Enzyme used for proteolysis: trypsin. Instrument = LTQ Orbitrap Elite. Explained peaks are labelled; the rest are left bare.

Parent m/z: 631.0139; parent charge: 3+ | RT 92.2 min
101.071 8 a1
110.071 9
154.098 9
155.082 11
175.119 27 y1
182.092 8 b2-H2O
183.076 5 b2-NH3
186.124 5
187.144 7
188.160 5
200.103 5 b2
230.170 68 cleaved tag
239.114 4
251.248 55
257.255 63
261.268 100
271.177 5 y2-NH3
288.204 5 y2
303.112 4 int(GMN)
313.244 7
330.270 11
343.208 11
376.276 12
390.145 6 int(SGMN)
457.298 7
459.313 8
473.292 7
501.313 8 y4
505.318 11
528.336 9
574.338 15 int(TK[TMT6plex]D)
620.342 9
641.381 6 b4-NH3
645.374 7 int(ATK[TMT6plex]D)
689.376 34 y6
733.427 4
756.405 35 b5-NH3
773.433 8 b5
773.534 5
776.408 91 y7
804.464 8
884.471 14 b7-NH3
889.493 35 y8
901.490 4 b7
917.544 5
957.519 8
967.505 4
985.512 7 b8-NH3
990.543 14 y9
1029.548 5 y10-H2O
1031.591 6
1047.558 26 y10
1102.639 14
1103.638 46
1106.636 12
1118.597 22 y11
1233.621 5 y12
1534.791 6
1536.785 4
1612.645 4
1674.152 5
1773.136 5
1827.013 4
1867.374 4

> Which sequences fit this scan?
  QATK[TMT6plex]DAGTISGMNVLR (99%)

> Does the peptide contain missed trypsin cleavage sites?
1, located after K4.